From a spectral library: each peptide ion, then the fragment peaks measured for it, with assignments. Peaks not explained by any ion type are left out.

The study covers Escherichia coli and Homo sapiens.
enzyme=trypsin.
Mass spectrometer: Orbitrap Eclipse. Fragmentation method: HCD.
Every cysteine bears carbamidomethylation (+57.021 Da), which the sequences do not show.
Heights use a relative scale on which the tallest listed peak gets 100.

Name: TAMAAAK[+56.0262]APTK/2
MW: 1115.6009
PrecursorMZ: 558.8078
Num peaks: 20
84.081 13 imm K-NH3
104.053 38 imm M
129.102 29 y1-H2O
145.097 64 a2
147.113 15 y1
173.092 80 b2
175.090 23 internal-AM-CO
203.085 24 internal-AM
274.122 15 internal-AMA
304.133 33 b3
327.203 21 y3-H2O
345.214 68 y3
375.170 12 b4
398.240 13 y4-H2O
416.251 36 y4
600.372 31 y5
671.409 63 y6
742.446 100 y7
813.483 99 y8
944.523 43 y9
Match probability: 0.90

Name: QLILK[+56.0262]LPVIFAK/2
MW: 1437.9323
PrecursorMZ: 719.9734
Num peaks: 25
120.080 49 imm F
129.102 26 y1-H2O
147.112 22 y1
197.128 41 internal-PV
200.139 37 y2-H2O
214.155 60 a2
218.150 21 y2
224.139 28 b2-H2O
242.150 64 b2
298.212 30 internal-LK[+56.0262]
310.212 28 internal-LPV
337.223 14 b3-H2O
338.207 22 b3-NH3
355.234 50 b3
365.218 38 y3
411.297 34 internal-ILK[+56.0262]
423.296 13 internal-LPVI
478.302 26 y4
634.429 13 b5-H2O
674.423 100 y6
710.968 53 precursor-H2O 2+
787.507 74 y7
971.627 55 y8
1084.711 56 y9
1197.795 36 y10
Match probability: 0.90